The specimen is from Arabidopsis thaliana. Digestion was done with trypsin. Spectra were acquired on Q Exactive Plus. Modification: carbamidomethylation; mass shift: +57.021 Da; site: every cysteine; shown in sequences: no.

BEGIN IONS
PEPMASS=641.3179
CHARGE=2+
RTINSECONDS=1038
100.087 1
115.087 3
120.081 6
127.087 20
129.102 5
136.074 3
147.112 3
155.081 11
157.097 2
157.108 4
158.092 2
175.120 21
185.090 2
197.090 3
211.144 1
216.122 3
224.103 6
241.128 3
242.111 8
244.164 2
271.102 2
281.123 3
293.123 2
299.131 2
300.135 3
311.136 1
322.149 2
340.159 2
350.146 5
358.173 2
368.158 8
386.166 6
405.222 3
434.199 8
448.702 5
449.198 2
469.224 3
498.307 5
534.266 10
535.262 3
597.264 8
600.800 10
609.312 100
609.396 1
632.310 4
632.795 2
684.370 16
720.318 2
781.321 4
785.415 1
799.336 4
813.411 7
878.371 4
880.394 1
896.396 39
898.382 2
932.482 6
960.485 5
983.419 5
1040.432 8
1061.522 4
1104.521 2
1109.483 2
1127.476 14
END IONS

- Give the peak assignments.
  y1 = 175.120, y3 = 469.224, b4 = 498.307, b6 = 684.370, b7 = 813.411, b8 = 960.485, y1-H2O = 157.108, y1-NH3 = 158.092, y4-CH4SO = 534.266, a7 = 785.415, a8 = 932.482, precursor-H2O(2+) = 632.310, precursor-NH3(2+) = 632.795, Imm-F = 120.081

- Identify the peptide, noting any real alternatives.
  #1 RIVEADEFM(ox)R [almost certain, 99%]

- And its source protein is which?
  Glycerate dehydrogenase HPR, peroxisomal (HPR, Q9C9W5), residues 137 to 146; the same sequence is also encoded elsewhere (other genes: 2).

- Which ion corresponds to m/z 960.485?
  m/z 960.485 is due to b8, that is, the first 8 residues (RIVEADEF), charge 1+.

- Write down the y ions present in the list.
  y1 and y3.